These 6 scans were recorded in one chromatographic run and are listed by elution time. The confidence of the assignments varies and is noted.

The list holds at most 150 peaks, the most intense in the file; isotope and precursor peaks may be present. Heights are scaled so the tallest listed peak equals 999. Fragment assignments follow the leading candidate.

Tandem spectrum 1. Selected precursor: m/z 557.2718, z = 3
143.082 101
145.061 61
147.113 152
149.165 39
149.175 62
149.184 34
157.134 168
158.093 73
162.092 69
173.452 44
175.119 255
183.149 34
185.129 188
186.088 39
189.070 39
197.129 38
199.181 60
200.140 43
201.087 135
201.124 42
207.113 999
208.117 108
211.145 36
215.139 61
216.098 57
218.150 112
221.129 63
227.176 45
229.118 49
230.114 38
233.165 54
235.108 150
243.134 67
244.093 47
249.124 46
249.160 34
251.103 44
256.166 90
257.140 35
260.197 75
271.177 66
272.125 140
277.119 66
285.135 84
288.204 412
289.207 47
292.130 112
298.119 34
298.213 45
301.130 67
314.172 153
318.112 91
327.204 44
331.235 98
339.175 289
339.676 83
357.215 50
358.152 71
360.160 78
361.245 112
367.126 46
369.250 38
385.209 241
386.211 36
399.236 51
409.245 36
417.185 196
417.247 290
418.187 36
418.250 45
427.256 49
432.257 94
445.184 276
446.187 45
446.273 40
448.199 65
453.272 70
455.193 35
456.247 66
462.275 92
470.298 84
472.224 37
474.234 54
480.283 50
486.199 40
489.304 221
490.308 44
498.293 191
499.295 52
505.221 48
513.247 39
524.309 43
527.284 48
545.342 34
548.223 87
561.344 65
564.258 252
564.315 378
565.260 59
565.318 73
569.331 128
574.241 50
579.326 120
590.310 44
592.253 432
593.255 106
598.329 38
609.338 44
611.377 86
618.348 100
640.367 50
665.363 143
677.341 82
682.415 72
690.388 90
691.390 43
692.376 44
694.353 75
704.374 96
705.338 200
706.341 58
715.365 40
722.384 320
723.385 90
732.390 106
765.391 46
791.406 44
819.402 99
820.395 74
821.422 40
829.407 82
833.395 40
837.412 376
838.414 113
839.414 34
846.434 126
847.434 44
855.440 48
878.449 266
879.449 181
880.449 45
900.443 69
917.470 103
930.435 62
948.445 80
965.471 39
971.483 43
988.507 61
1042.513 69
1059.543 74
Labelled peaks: 592.253 (b5); 288.204 (y2); 564.315 (y4); 837.412 (y7); 722.384 (y6); 417.247 (y3); 445.184 (b4); 175.119 (y1); 564.258 (a5); 705.338 (b6); 665.363 (y5); 838.414 (y7 isotope); 593.255 (b5 isotope); 819.402 (y7-H2O); 704.374 (y6-H2O); 723.385 (y6 isotope); 677.341 (a6); 948.445 (y8-NH3); 565.318 (y4 isotope); 158.093 (y1-NH3); 358.152 (int GYH); 271.177 (y2-NH3); 448.199 (int YHF); 145.061 (b2); 565.260 (a5 isotope); 706.341 (b6 isotope); 474.234 (y8-H2O++); 399.236 (y3-H2O); 574.241 (b5-H2O); 505.221 (int GYHF); 289.207 (y2 isotope); 446.187 (b4 isotope); 418.250 (y3 isotope); 833.395 (b7); 965.471 (y8); 839.414 (y7 2nd isotope)
ID: SGYHFIQN[+0.9840]GTFELR
Probability: 0.90

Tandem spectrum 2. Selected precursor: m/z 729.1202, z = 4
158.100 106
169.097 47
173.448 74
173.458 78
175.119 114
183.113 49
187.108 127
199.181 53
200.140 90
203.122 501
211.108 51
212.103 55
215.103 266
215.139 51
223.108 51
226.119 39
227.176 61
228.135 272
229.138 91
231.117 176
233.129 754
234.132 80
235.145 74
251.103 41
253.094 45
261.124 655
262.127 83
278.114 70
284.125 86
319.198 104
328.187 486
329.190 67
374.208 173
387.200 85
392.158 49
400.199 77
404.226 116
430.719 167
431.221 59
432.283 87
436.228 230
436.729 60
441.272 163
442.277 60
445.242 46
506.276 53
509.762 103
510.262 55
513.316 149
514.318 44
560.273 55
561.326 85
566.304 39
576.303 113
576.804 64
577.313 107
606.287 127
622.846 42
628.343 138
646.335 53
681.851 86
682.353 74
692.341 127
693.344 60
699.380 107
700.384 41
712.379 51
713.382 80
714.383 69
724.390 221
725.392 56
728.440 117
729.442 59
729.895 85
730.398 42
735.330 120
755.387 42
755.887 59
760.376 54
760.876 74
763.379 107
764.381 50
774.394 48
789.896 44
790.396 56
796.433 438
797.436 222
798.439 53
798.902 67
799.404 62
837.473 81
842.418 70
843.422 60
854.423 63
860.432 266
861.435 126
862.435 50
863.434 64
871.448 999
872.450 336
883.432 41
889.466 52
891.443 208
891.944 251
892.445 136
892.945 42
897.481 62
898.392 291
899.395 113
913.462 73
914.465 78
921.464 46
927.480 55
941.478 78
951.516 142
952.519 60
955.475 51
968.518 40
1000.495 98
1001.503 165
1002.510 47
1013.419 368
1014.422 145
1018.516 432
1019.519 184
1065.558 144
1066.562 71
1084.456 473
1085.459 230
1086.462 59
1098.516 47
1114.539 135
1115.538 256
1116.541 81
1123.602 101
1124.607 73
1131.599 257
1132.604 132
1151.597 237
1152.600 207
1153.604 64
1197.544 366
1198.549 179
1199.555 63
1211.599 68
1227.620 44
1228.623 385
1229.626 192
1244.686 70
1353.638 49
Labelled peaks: 796.433 (y8-CH4SO); 1228.623 (y13-H2O isotope); 228.135 (int GVA); 860.432 (y8); 891.944 (b17++ isotope); 1151.597 (b10); 797.436 (y8-CH4SO isotope); 891.443 (b17++); 1152.600 (b10 isotope); 1229.626 (y13-H2O 2nd isotope); 430.719 (y8++); 513.316 (y5-CH4SO); 628.343 (y6-CH4SO); 892.445 (b17++ 2nd isotope); 692.341 (y6); 861.435 (y8 isotope); 175.119 (y1); 576.303 (b10++); 763.379 (y7); 699.380 (y7-CH4SO); 1123.602 (a10); 229.138 (int GVA isotope); 284.125 (int PAD); 681.851 (b12++); 400.199 (b3); 235.145 (a2); 682.353 (b12++ isotope); 1124.607 (y12-CH4SO); 842.418 (y8-H2O); 798.902 (b14++); 576.804 (b10++ isotope); 1153.604 (b10 2nd isotope); 854.423 (b16-NH3++); 799.404 (b14++ isotope); 897.481 (y9-CH4SO); 442.277 (y4-CH4SO); 843.422 (y8-H2O isotope); 693.344 (y6 isotope); 755.887 (b13++ isotope); 431.221 (y8++ isotope); 790.396 (b14-NH3++); 927.480 (a8); 798.439 (y8-CH4SO 2nd isotope); 506.276 (y4); 955.475 (b8); 764.381 (y7 isotope); 862.435 (y8 2nd isotope); 514.318 (y5-CH4SO isotope); 1227.620 (y13-H2O); 789.896 (b14-H2O++); 892.945 (b17++ 3rd isotope); 755.387 (b13++); 700.384 (y7-CH4SO isotope); 968.518 (y10-CH4SO)
ID: YVHDNGRLPVPNFSAGGVATPADAALM[+15.9949]R isolated at M+1
Probability: 0.90

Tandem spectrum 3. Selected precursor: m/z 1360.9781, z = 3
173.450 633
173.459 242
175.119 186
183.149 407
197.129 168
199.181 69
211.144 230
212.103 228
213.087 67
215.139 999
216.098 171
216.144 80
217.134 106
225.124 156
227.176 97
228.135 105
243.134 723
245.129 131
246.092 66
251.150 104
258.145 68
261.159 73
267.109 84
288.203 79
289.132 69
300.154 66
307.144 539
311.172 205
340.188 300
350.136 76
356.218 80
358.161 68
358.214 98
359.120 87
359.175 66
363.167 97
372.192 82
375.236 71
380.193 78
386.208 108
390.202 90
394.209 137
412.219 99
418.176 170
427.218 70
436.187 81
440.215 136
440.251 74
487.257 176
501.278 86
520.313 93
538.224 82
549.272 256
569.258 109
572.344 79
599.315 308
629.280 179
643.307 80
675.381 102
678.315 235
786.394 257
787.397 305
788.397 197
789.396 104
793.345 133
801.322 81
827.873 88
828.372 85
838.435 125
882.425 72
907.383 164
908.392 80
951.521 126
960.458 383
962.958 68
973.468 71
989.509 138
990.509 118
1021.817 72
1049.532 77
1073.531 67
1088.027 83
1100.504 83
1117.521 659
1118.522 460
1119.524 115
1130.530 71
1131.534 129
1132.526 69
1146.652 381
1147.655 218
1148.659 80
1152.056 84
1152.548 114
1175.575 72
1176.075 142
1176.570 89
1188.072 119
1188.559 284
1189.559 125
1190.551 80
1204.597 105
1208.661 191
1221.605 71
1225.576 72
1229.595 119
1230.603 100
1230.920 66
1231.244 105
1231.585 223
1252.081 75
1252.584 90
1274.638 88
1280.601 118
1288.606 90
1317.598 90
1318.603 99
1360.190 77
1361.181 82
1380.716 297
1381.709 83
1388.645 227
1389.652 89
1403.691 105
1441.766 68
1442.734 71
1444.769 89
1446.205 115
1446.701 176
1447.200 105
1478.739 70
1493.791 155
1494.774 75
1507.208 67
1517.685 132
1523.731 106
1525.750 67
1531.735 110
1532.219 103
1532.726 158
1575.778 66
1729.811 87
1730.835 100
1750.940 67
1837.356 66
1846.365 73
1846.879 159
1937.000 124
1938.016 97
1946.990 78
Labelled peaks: 215.139 (a2); 243.134 (b2); 1117.521 (y9); 307.144 (y2); 1118.522 (y9 isotope); 340.188 (int PIE); 1188.559 (y10); 549.272 (y4); 678.315 (y5); 1388.645 (y12); 1446.701 (b25++ isotope); 487.257 (b4); 418.176 (y3-H2O); 907.383 (y7); 225.124 (b2-H2O); 440.215 (int PLND); 793.345 (y6); 1517.685 (y13); 1189.559 (y10 isotope); 1446.205 (b25++); 1119.524 (y9 2nd isotope); 1531.735 (y26++); 569.258 (int PLNDE); 1204.597 (b21-NH3++); 1447.200 (b25++ 2nd isotope); 1318.603 (y11 isotope); 358.214 (int IFP); 390.202 (b3); 1288.606 (b12); 1317.598 (y11); 1389.652 (y12 isotope); 827.873 (y14++); 359.120 (int NDE); 828.372 (y14++ isotope); 1100.504 (y9-NH3); 372.192 (b3-H2O); 436.187 (y3); 908.392 (y7 isotope); 216.144 (a2 isotope); 380.193 (int ELH); 350.136 (int GYE); 427.218 (int PIES); 289.132 (y2-H2O); 358.161 (int DEL)
ID: EIFPIESSNGDVRLEYIGYELHEAEAPLNDELEC[+57.0215]K isolated at M+2
Probability: 0.65
Close rivals: EIFPIESSN[+0.9840]GDVRLEYIGYELHEAEAPLNDELEC[+57.0215]K isolated at M+1, probability 0.30
Either deamidation, or the instrument picked a heavier isotope.

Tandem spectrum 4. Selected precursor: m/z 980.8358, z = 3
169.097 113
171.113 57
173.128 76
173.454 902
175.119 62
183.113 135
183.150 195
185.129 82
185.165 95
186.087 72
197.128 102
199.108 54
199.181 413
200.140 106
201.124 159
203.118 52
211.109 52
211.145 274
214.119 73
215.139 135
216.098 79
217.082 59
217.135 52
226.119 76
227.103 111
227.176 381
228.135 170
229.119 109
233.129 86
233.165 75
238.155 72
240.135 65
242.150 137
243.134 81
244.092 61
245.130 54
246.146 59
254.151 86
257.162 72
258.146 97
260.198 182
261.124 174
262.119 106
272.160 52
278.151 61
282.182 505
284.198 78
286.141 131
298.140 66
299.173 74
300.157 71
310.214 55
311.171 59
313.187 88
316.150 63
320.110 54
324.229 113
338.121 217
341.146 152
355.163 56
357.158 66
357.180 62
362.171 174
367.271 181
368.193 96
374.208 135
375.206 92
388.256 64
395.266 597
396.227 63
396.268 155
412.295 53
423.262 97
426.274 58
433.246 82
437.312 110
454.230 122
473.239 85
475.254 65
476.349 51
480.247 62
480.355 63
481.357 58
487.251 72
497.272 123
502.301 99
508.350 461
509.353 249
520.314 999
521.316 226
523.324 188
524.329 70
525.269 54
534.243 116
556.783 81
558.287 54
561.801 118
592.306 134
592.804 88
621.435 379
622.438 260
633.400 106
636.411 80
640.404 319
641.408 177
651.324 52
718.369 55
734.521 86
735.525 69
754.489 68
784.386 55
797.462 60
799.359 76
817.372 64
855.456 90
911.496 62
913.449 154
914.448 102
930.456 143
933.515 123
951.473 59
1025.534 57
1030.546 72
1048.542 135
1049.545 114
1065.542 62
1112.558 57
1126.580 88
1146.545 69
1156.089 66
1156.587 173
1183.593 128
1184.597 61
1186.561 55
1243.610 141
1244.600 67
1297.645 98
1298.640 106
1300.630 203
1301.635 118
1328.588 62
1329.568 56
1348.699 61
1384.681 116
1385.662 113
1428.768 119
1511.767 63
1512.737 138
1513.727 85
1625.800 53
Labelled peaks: 520.314 (y4); 199.181 (a2); 227.176 (b2); 521.316 (y4 isotope); 260.198 (y2); 930.456 (b11); 1512.737 (y14); 1183.593 (b14-H2O); 1384.681 (y12); 1298.640 (y11 isotope); 633.400 (y5); 502.301 (y4-H2O); 1297.645 (y11); 423.262 (y3); 1126.580 (y9); 911.496 (y7); 1184.597 (b14-H2O isotope); 1025.534 (b12-H2O); 1112.558 (b13-H2O); 784.386 (b9-H2O)
ID: IISN[+0.9840]GTSAGGALSALLGASGNSQDYLPYLK isolated at M+1
Probability: 0.90

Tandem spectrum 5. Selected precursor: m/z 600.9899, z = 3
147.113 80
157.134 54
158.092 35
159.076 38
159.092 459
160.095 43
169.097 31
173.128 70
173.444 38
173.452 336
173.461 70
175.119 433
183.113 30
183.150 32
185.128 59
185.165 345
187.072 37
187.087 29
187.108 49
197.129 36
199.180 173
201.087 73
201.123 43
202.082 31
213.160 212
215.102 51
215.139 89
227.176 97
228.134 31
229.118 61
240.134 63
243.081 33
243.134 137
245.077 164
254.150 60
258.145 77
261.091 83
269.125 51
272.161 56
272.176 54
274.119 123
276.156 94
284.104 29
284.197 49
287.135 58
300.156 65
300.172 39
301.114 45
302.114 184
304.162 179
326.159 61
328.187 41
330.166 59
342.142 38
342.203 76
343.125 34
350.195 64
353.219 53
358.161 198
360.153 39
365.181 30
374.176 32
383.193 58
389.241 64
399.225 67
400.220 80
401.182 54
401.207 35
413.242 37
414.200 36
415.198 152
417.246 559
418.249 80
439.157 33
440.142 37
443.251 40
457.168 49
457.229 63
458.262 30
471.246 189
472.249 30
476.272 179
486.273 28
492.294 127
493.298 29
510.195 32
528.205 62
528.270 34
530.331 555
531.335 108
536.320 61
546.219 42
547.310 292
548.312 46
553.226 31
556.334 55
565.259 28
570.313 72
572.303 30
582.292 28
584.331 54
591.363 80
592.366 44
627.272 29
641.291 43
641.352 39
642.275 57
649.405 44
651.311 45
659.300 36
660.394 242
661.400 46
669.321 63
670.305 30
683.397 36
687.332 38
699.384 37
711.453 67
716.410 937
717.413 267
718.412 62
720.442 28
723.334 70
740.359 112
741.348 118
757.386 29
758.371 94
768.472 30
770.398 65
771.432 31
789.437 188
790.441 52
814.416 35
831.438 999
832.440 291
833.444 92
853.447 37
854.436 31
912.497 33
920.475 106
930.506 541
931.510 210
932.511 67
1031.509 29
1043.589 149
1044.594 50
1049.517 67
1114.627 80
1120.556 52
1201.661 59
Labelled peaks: 831.438 (y6); 716.410 (y5); 417.246 (y3); 530.331 (y4); 930.506 (y7); 159.092 (Imm-W); 175.119 (y1); 185.165 (a2); 832.440 (y6 isotope); 717.413 (y5 isotope); 213.160 (b2); 931.510 (y7 isotope); 302.114 (int DW); 304.162 (y2); 199.180 (int LI-CO); 415.198 (int DWL); 1043.589 (y8); 243.134 (int IE); 274.119 (int DW-CO); 741.348 (b8-NH3); 740.359 (b8-H2O); 531.335 (y4 isotope); 227.176 (int LI); 758.371 (b8); 833.444 (y6 2nd isotope); 215.139 (int IE-CO); 1114.627 (y9); 418.249 (y3 isotope); 400.220 (y3-NH3); 399.225 (b4); 932.511 (y7 2nd isotope); 300.156 (int LAN[+0.9840]); 350.195 (y5-NH3++); 669.321 (b7-H2O); 718.412 (y5 2nd isotope); 254.150 (int SAI-H2O); 185.128 (int LA); 1201.661 (y10); 287.135 (y2-NH3); 272.161 (int SAI); 272.176 (int WL-CO); 401.182 (int VDW); 157.134 (int LA-CO); 215.102 (int VD); 1044.594 (y8 isotope); 284.197 (b3); 187.108 (int VD-CO); 301.114 (int AN[+0.9840]N); 160.095 (Imm-W isotope); 328.187 (int IVD); 360.153 (int NSSA); 300.172 (int WL); 687.332 (b7); 159.076 (int SA); 699.384 (y5-NH3); 853.447 (b9-H2O); 187.072 (int AN[+0.9840]); 414.200 (int LAN[+0.9840]N); 814.416 (y6-NH3); 158.092 (y1-NH3); 912.497 (y7-H2O); 202.082 (int NS); 670.305 (b7-NH3); 582.292 (b6-H2O)
ID: VLAN[+0.9840]NSSAIVDWLIER
Probability: 0.90
Close rivals: VLANN[+0.9840]SSAIVDWLIER, probability 0.10
The doubt is over which residue is modified.

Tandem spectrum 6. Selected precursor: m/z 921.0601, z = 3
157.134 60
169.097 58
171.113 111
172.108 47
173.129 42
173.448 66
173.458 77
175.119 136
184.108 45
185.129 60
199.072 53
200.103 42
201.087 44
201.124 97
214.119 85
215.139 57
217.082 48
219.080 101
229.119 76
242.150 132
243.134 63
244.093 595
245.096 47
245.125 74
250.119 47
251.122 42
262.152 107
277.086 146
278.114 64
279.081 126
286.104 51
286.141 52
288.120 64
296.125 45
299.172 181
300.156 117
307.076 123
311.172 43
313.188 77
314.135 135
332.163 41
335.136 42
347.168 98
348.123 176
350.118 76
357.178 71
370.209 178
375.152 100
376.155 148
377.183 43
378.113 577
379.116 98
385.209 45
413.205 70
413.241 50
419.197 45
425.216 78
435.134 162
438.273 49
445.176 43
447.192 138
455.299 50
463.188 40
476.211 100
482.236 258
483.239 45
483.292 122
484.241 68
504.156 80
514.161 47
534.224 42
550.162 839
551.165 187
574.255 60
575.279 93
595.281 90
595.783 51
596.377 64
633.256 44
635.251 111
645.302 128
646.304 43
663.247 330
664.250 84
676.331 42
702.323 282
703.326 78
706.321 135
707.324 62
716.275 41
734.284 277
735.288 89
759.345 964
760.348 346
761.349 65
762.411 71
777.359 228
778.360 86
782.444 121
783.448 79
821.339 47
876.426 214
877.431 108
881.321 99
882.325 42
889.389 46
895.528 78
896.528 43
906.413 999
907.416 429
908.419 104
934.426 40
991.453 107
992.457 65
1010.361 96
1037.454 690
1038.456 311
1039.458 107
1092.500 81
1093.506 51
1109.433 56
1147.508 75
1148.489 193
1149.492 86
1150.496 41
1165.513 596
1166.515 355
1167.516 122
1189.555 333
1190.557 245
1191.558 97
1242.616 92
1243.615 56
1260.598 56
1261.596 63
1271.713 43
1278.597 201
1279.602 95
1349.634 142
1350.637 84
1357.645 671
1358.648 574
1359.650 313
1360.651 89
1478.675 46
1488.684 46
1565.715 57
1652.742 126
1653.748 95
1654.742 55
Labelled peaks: 906.413 (y8); 759.345 (y7); 550.162 (b5); 1037.454 (y9); 1165.513 (y10); 244.093 (int AGD); 378.113 (b3); 907.416 (y8 isotope); 1166.515 (y10 isotope); 760.348 (y7 isotope); 663.247 (b6); 1038.456 (y9 isotope); 702.323 (y6); 734.284 (b7); 482.236 (y4); 1278.597 (y11); 1148.489 (y10-NH3); 551.165 (b5 isotope); 348.123 (int AM[+15.9949]E); 435.134 (b4); 376.155 (int M[+15.9949]EV); 277.086 (int M[+15.9949]E); 1349.634 (y12); 447.192 (int DIAM[+15.9949]); 175.119 (y1); 242.150 (int IQ); 645.302 (y5); 1652.742 (y15); 279.081 (a2); 307.076 (b2); 1167.516 (y10 2nd isotope); 300.156 (int DIA); 635.251 (a6); 262.152 (y2); 1039.458 (y9 2nd isotope); 908.419 (y8 2nd isotope); 219.080 (int AM[+15.9949]); 375.152 (int SSEA); 881.321 (b8); 379.116 (b3 isotope); 201.124 (int DI-CO); 1010.361 (b9); 1653.748 (y15 isotope); 1279.602 (y11 isotope); 735.288 (b7 isotope); 1149.492 (y10-NH3 isotope); 664.250 (b6 isotope); 1350.637 (y12 isotope); 425.216 (y3); 703.326 (y6 isotope); 313.188 (int AIQ); 229.119 (int DI); 350.118 (a3); 1147.508 (y10-H2O); 245.125 (y2-NH3); 357.178 (int AGDI); 761.349 (y7 2nd isotope); 288.120 (int SEA); 278.114 (int GGY); 1261.596 (y11-H2O isotope); 574.255 (y10-H2O++); 157.134 (int IA-CO); 185.129 (int IA); 1565.715 (y14); 1260.598 (y11-H2O); 1109.433 (b10); 1654.742 (y15 2nd isotope); 199.072 (int SE-H2O); 286.141 (int GDI); 217.082 (int SE); 245.096 (int AGD isotope); 889.389 (y8-NH3); 1478.675 (y13); 483.239 (y4 isotope); 201.087 (int EA); 646.304 (y5 isotope); 335.136 (int GGYG); 882.325 (b8 isotope); 332.163 (int IAM[+15.9949]); 716.275 (b7-H2O); 1150.496 (y10-NH3 2nd isotope); 463.188 (int M[+15.9949]EVS)
ID: C[+39.9949]YAGDIAM[+15.9949]EVSSEAIQMFGGYGYSR
Probability: 0.75
Close rivals: something unlisted, probability 0.25

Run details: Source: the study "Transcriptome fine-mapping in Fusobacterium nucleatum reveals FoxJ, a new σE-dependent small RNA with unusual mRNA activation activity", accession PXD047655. Species: Fusobacterium nucleatum subsp. nucleatum ATCC 23726. Sample details: strain: ATCC 23726; material: cells; genome: NZ_CP028109.1. Proteolysis was carried out with trypsin. Fragmentation by HCD; spectra measured on Orbitrap Fusion.